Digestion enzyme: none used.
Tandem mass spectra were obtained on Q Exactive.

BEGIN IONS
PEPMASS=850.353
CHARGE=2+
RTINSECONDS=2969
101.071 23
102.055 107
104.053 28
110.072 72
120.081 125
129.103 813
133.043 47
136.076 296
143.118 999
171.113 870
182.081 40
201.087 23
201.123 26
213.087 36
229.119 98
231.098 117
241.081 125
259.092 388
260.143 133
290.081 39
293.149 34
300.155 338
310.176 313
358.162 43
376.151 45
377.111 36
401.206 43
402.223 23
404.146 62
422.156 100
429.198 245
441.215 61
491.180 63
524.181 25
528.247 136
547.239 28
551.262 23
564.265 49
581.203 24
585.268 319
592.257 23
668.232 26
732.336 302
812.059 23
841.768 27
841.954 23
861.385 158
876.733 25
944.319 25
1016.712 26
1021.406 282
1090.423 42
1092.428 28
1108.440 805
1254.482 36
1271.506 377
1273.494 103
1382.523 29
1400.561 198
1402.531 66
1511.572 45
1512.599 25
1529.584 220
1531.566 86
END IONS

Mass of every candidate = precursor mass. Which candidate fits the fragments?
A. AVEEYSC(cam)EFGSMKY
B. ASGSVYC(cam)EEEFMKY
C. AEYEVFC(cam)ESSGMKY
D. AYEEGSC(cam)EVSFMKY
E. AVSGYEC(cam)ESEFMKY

Answer: A

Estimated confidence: confident
Peak labels:
102.06	imm(E)
104.05	imm(M)
120.08	imm(F)
133.04	imm(C(cam))
136.08	imm(Y)
143.12	a2
171.11	b2
182.08	y1
201.12	int VE-CO
229.12	int VE
231.10	int EE-CO
241.08	int EE-H2O
259.09	int EE
260.14	int MK
290.08	int C(cam)E
293.15	y2-NH3
300.16	b3
310.18	y2
358.16	int VEE
377.11	int SC(cam)E
404.15	int EEY-H2O
422.16	int EEY
429.20	b4
441.22	y3
524.18	int SC(cam)EF
528.25	y4
564.27	a5
585.27	y5
592.26	b5
732.34	y6
861.39	y7
1021.41	y8
1090.42	y9-H2O
1108.44	y9
1254.48	y10-NH3
1271.51	y10
1382.52	y11-H2O
1400.56	y11
1511.57	y12-H2O
1529.58	y12